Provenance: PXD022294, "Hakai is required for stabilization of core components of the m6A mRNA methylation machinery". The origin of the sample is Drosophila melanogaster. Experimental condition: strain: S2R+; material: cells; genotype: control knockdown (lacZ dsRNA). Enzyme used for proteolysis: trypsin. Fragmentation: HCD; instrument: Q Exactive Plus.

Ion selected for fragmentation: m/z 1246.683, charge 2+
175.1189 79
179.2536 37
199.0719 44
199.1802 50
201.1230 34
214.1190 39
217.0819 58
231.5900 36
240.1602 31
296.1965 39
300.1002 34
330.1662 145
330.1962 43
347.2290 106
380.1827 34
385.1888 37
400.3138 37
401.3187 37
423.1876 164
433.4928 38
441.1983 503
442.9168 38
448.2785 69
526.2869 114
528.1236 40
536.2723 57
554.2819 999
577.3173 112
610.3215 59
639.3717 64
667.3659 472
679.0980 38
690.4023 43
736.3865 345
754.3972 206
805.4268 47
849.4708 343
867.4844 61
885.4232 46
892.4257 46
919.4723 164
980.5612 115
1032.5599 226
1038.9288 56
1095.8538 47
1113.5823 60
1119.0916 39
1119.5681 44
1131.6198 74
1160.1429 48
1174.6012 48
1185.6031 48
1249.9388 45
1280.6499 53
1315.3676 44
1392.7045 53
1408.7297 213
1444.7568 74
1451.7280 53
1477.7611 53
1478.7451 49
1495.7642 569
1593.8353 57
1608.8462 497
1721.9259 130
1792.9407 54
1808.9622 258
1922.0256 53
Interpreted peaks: y(3) +SLK 347.2290, y(4) +T 448.2785, y(5) +E 577.3173, y(6) +I 690.4023, y(7) +D 805.4268, y(8) +N 919.4723, y(9) +L 1032.5599, y(10) +V 1131.6198, y(12) +YN 1408.7297, y(13) +S 1495.7642, y(14) +L 1608.8462, y(15) +I 1721.9259, y(16) +S 1808.9622, y(17) +I 1922.0256, y(13)-H2O 1477.7611, y(13)-NH3 1478.7451, b(4)-NH3 441.1983, b(5)-NH3 554.2819, b(6)-NH3 667.3659, b(7)-NH3 754.3972, b(8)-NH3 867.4844, b(9)-NH3 980.5612, internal SE-H2O 199.0719, internal IS 201.1230, internal NV 214.1190, internal SE 217.0819, internal ISE 330.1662
Best match: QISELISILSYNVLNDIETSLK (very high, 99%)
Modified residues: none
Formula: C111H186N26O38
Calculated mass: 2491.3421 Da
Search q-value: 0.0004
Precursor neutral mass: 2491.351 Da